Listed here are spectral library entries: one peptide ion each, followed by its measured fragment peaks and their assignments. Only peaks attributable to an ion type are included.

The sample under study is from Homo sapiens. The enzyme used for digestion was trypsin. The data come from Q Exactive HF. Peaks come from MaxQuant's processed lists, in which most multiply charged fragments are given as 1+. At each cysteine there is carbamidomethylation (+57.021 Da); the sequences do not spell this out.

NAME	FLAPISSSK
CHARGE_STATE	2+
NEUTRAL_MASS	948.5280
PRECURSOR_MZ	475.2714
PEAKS
(120.081 | 88) imm F
(129.102 | 8) y1-H2O
(130.086 | 2) y1-NH3
(141.102 | 3) internal-AP-CO
(147.113 | 4) y1
(157.133 | 2) internal-LA-CO
(169.097 | 3) internal-AP
(173.128 | 1) internal-IS-CO
(183.149 | 6) internal-PI-CO
(185.128 | 2) internal-LA
(201.123 | 1) internal-IS
(211.144 | 4) internal-PI
(233.165 | 100) a2
(234.145 | 4) y2
(261.159 | 57) b2
(280.166 | 1) internal-PIS-H2O
(282.181 | 2) internal-LAP
(298.176 | 3) internal-PIS
(321.176 | 6) y3
(332.196 | 5) b3
(369.212 | 2) internal-APIS
(385.208 | 2) internal-PISS
(390.198 | 3) y4-H2O
(408.208 | 23) y4
(521.293 | 6) y5
(600.335 | 5) y6-H2O
(618.345 | 97) y6
(671.372 | 6) y7-H2O
(689.382 | 86) y7
(785.414 | 6) b8-H2O
(802.466 | 10) y8
Confidence: 99%

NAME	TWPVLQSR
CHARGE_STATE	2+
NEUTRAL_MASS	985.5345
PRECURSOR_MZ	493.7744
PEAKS
(101.071 | 4) imm Q
(159.092 | 2) imm W
(175.119 | 10) y1
(260.139 | 26) a2
(288.134 | 14) b2
(390.209 | 3) y3
(503.293 | 15) y4
(602.362 | 6) y5
(682.387 | 2) y6-NH3
(699.414 | 100) y6
Confidence: 98%

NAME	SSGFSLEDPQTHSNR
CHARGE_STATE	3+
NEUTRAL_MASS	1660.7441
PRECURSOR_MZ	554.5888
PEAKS
(101.071 | 2) imm Q
(102.055 | 8) imm E
(110.072 | 4) imm H
(120.081 | 36) imm F
(147.076 | 17) a2
(157.061 | 7) b2-H2O
(158.092 | 1) y1-NH3
(173.128 | 20) internal-SL-CO
(175.071 | 14) b2
(175.119 | 6) y1
(177.102 | 13) internal-GF-CO
(201.123 | 15) internal-SL
(205.097 | 5) internal-GF
(207.113 | 5) internal-FS-CO
(214.082 | 16) b3-H2O
(215.139 | 3) internal-LE-CO
(217.097 | 1) internal-FS-H2O
(226.118 | 5) internal-PQ
(232.093 | 7) b3
(235.107 | 3) internal-FS
(243.134 | 2) internal-LE
(245.077 | 1) internal-ED
(271.151 | 2) y2-H2O
(274.118 | 4) internal-SGF-H2O
(289.161 | 3) y2
(292.129 | 7) internal-SGF
(327.165 | 2) internal-PQT
(330.165 | 2) internal-SLE
(351.166 | 7) a4
(358.160 | 3) internal-LED
(361.149 | 2) b4-H2O
(376.194 | 8) y3
(379.161 | 1) b4
(411.204 | 6) y7-H2O(2+)
(445.192 | 3) internal-SLED
(513.253 | 11) y4
(614.300 | 16) y5
(725.330 | 2) y6-NH3
(742.358 | 2) y6
(822.383 | 2) y7-NH3
(839.411 | 100) y7
(936.429 | 2) y8-H2O
(954.438 | 29) y8
(1065.470 | 13) y9-H2O
(1083.481 | 24) y9
(1196.566 | 15) y10
(1265.585 | 4) y11-H2O
(1283.597 | 39) y11
(1430.664 | 2) y12
(1469.674 | 3) y13-H2O
(1487.688 | 9) y13
Confidence: 99%

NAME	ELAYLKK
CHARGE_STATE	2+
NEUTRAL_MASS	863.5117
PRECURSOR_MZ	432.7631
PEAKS
(101.108 | 3) imm K
(102.055 | 12) a1
(129.102 | 80) y1-H2O
(130.086 | 20) y1-NH3
(136.076 | 78) imm Y
(147.113 | 37) y1
(215.139 | 76) a2
(225.123 | 14) b2-H2O
(243.134 | 11) b2
(257.197 | 9) y2-H2O
(275.207 | 33) y2
(296.160 | 8) b3-H2O
(348.192 | 6) internal-LAY
(368.241 | 8) y6(2+)
(370.280 | 4) y3-H2O
(388.291 | 35) y3
(459.223 | 9) b4-H2O
(551.355 | 48) y4
(622.392 | 100) y5
(718.413 | 4) b6
(735.476 | 5) y6
Confidence: 99%

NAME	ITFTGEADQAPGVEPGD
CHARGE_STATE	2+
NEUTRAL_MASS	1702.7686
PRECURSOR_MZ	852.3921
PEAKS
(101.071 | 2) imm Q
(102.055 | 2) imm E
(120.081 | 2) imm F
(127.087 | 2) internal-PG-CO
(134.045 | 2) y1
(155.081 | 16) internal-PG
(191.066 | 19) y2
(197.128 | 1) b2-H2O
(201.123 | 13) internal-VE-CO
(215.139 | 2) b2
(229.118 | 7) internal-VE
(254.149 | 4) internal-PGV
(270.108 | 2) y3-H2O
(288.119 | 100) y3
(315.130 | 1) internal-ADQ
(344.198 | 1) b3-H2O
(350.171 | 1) internal-TFT
(359.156 | 1) internal-TGEA
(383.192 | 20) internal-PGVE
(399.151 | 4) y4-H2O
(417.161 | 4) y4
(649.319 | 1) b6
(652.294 | 2) y7-H2O
(670.304 | 17) y7
(741.341 | 2) y8
(835.384 | 2) b8
(945.431 | 2) b9-H2O
(963.441 | 3) b9
(1016.469 | 7) b10-H2O
(1034.479 | 9) b10
(1416.663 | 1) b14
Confidence: 99%

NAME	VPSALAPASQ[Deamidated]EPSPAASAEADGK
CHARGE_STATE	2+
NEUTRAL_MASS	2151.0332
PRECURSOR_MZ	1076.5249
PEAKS
(129.102 | 1) y1-H2O
(141.102 | 1) internal-AP-CO
(169.097 | 3) internal-AP
(169.134 | 3) a2
(185.092 | 3) internal-PS
(197.128 | 3) b2
(204.134 | 7) y2
(238.119 | 7) internal-PSA-H2O
(240.134 | 1) internal-APA
(256.129 | 11) internal-PSA
(256.165 | 2) a3
(266.150 | 1) b3-H2O
(272.158 | 3) internal-SAL
(284.160 | 2) b3
(319.161 | 4) y3
(327.166 | 1) internal-APAS
(327.202 | 3) a4
(337.187 | 4) b4-H2O
(355.197 | 12) b4
(369.213 | 21) internal-PSAL
(385.171 | 2) internal-PASQ[Deamidated]
(390.198 | 6) y4
(440.251 | 39) internal-PSALA
(440.286 | 13) a5
(450.271 | 2) b5-H2O
(468.282 | 17) b5
(511.324 | 14) a6
(514.214 | 6) internal-PASQ[Deamidated]E
(519.241 | 4) y5
(521.309 | 7) b6-H2O
(539.319 | 40) b6
(590.278 | 3) y6
(677.310 | 7) y7
(707.409 | 3) b8
(748.347 | 5) y8
(916.437 | 14) y10
(923.483 | 3) b10
(1003.469 | 2) y11
(1052.526 | 7) b11
(1082.510 | 1) y12-H2O
(1100.522 | 37) y12
(1211.554 | 4) y13-H2O
(1229.564 | 9) y13
(1236.608 | 1) b13
(1358.607 | 5) y14
(1445.638 | 8) y15
(1516.677 | 3) y16
(1595.717 | 9) y17-H2O
(1613.729 | 100) y17
(1684.766 | 26) y18
(1797.848 | 2) y19
(2052.973 | 6) y22
(2152.040 | 20) precursor
Confidence: 99%